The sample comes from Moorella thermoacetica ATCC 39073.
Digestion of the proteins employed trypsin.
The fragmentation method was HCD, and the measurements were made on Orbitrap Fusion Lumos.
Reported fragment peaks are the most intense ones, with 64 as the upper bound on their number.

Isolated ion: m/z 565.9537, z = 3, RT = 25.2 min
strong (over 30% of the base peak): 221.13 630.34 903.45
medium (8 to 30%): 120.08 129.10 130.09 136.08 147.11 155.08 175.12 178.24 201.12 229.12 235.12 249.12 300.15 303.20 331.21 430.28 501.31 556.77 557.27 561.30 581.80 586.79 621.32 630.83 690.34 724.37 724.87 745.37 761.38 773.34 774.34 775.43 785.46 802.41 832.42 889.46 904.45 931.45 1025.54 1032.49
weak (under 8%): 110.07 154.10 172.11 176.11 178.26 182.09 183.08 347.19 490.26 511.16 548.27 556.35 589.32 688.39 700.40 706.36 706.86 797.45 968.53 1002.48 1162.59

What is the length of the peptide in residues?
It contains 19 residues.

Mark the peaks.
147.11: y1 +K, 303.20: y3 +GV, 556.35: y6 +GPV, 700.40: y8 +GS, 797.45: y9 +P, 968.53: y12 +GGG, 1025.54: y13 +G, 1162.59: y14 +H, 581.80: y14++, 724.37: y17++ +STP, 249.12: b2 +TF, 129.10: y1-H2O, 130.09: y1-NH3, 621.32: y15-H2O++, 221.13: a2, 110.07: imm. H, 120.08: imm. F, 724.87: y17++ isotope

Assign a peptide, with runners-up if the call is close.
TFSTPHGGGGPGSGPVGVK (confidence 99%)
Another precursor seems to contribute: VEAAAEASLDR (2+), giving 175.12: y1, 229.12: b2, 300.15: b3, 490.26: y4, 561.30: y5, 690.34: y6, 761.38: y7, 832.42: y8, 903.45: y9, 1032.49: y10